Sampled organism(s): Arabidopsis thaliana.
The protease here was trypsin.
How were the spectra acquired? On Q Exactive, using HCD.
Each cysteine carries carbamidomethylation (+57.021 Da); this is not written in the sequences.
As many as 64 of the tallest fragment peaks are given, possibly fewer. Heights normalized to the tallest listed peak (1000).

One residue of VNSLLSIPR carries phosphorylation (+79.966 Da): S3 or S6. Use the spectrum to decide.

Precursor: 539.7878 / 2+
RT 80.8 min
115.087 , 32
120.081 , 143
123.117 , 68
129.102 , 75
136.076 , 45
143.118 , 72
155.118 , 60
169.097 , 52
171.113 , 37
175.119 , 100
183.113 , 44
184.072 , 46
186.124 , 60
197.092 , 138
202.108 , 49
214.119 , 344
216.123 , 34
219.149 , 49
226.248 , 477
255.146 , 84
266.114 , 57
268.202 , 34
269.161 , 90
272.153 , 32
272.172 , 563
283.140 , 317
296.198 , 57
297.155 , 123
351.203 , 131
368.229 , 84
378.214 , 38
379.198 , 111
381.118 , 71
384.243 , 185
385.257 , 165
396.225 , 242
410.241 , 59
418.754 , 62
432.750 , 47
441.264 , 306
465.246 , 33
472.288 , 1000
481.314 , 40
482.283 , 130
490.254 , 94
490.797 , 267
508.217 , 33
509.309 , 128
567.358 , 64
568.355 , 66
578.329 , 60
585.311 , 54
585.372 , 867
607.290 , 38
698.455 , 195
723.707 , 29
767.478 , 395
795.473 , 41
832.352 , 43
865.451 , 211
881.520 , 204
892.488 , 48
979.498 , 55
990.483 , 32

Agreement with y4 at 472.288, y5 at 585.372 and y6 at 698.455 is found for S3 but not for S6. S3 carries the modification: VNS[Phospho]LLSIPR.

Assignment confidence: 0.99
Explained peaks:
| m/z | ion |
|---|---|
| 175.12 | y1 |
| 272.17 | y2 |
| 385.26 | y3 |
| 472.29 | y4 |
| 585.37 | y5 |
| 698.46 | y6 |
| 865.45 | y7 |
| 979.50 | y8 |
| 490.25 | y8 2+ |
| 214.12 | b2 |
| 381.12 | b3 |
| 607.29 | b5 |
| 255.15 | y2-NH3 |
| 368.23 | y3-NH3 |
| 567.36 | y5-H2O |
| 767.48 | y7-H3PO4 |
| 384.24 | y7-H3PO4 2+ |
| 881.52 | y8-H3PO4 |
| 441.26 | y8-H3PO4 2+ |
| 197.09 | b2-NH3 |
| 283.14 | b3-H3PO4 |
| 396.23 | b4-H3PO4 |
| 509.31 | b5-H3PO4 |
| 186.12 | a2 |
| 490.80 | parent-H3PO4 2+ |
| 508.22 | NS[Phospho]LL internal |